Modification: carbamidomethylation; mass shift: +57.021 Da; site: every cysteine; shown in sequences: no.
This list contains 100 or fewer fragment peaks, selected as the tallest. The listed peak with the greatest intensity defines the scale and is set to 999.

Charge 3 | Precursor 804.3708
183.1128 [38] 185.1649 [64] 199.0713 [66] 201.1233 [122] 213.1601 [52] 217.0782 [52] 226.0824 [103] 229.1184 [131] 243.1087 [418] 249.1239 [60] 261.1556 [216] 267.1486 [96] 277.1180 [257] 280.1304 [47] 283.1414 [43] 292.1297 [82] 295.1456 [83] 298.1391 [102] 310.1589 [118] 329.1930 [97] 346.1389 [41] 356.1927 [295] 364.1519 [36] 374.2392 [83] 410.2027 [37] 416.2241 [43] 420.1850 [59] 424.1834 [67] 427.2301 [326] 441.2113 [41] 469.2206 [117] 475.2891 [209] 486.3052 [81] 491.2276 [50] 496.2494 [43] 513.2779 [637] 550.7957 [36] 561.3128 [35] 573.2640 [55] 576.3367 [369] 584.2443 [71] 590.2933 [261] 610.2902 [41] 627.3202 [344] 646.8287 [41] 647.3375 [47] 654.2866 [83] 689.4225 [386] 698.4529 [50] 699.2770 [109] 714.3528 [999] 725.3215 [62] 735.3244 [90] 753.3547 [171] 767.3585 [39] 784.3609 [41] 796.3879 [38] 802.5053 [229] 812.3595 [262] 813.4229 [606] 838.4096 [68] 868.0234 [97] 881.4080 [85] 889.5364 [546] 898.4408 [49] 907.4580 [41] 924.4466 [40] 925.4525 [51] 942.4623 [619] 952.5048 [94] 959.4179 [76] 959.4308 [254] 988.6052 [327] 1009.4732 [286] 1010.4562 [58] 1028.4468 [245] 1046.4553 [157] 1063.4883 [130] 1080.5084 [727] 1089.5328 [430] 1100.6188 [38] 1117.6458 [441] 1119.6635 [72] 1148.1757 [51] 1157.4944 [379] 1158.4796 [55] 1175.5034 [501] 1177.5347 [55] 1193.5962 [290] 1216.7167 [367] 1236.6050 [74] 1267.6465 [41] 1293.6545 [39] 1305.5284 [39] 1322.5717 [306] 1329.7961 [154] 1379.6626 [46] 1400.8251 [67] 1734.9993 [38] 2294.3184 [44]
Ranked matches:
* NK[+226.0776]DDIFSEFFEVSNPSGPR (confidence 0.25)
Annotated peaks:
* 329.1930 = y3+
* 416.2241 = y4+
* 513.2779 = y5+
* 627.3202 = y6+
* 714.3528 = y7+
* 813.4229 = y8+
* 942.4623 = y9+
* 1089.5328 = y10+
* 1236.6050 = y11+
* 469.2206 = b2+
* 584.2443 = b3+
* 699.2770 = b4+
* 812.3595 = b5+
* 959.4308 = b6+
* 1046.4553 = b7+
* 1175.5034 = b8+
* 1322.5717 = b9+
* 735.3244 = b10++
* 496.2494 = y5-NH3+
* 610.2902 = y6-NH3+
* 796.3879 = y8-NH3+
* 924.4466 = y9-H2O+
* 1028.4468 = b7-H2O+
* 1157.4944 = b8-H2O+
* 1158.4796 = b8-NH3+
* 784.3609 = a5+
* 201.1233 = int. DI-CO
* 229.1184 = int. DI
* 249.1239 = int. EF-CO
* 267.1486 = int. FF-CO
* 277.1180 = int. EF
* 295.1456 = int. FF
* 346.1389 = int. FSE-H2O
* 364.1519 = int. FSE
* 424.1834 = int. EFF

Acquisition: Sample from Arabidopsis thaliana. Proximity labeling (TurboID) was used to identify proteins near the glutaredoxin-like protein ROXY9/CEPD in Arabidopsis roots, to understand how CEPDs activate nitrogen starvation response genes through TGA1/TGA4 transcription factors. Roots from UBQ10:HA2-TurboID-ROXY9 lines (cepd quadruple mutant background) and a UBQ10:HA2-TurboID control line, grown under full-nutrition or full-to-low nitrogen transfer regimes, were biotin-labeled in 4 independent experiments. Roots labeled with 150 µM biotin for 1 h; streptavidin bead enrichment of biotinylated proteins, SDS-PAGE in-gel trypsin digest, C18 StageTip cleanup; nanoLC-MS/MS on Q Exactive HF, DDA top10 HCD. Sample conditions: strain: Col-0; material: root; treatment: biotin 150 µM, 1 h; extract: streptavidin pull-down of biotinylated proteins. Proteins were cut into peptides with trypsin. Recorded on Q Exactive HF. Note that fragments of known charge are reported as if singly charged.